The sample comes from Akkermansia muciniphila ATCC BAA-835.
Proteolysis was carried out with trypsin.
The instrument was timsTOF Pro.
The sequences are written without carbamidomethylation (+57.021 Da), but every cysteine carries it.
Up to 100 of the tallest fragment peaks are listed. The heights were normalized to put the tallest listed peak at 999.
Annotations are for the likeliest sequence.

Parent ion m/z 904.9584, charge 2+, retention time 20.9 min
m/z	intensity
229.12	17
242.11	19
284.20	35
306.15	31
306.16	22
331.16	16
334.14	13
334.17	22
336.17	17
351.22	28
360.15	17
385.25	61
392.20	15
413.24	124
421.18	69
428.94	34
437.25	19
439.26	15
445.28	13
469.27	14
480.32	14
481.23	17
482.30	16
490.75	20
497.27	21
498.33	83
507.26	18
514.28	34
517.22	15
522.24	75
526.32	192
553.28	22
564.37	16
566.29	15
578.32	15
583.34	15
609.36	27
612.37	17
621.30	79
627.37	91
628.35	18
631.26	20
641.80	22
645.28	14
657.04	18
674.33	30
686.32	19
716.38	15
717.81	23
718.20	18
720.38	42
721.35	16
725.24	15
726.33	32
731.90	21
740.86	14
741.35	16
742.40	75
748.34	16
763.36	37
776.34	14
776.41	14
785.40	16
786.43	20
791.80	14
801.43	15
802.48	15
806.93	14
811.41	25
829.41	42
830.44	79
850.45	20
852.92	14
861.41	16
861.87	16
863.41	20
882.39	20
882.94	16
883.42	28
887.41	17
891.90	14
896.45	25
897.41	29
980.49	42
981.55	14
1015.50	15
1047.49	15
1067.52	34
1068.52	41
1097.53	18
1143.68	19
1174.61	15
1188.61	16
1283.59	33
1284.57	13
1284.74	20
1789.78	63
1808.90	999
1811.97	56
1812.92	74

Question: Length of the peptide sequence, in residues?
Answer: A total of 16 residues.

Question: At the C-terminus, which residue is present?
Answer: It is arginine (R).

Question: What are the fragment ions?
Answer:
306.16: y2+ +MR
421.18: y3+ +N[Deamidated]
522.24: y4+ +T
621.30: y5+ +V
720.38: y6+ +V
883.42: y7+ +Y
980.49: y8+ +P
490.75: y8++
1067.52: y9+ +S
1283.59: y11+ +TD
763.36: y13++ +EI
284.20: b3+ +IGI
413.24: b4+ +E
526.32: b5+ +I
627.37: b6+ +T
742.40: b7+ +D
829.41: b8+ +S
1188.61: b11+ +PYV
609.36: b6-H2O+
811.41: b8-H2O+
498.33: a5+
801.43: a8+
896.45: p-NH3++
1808.90: p+

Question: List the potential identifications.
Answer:
#1 IGIEITDSPYVVTN[Deamidated]MR (high)

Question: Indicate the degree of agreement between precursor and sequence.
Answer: The theoretical m/z is 904.9586, which gives an error of -0.2 ppm.

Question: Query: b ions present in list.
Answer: b3, b4, b5, b6, b7, b8 and b11.

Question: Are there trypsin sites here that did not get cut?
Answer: There are none.

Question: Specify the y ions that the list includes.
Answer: y2, y3, y4, y5, y6, y7, y8, y9, y11 and y13.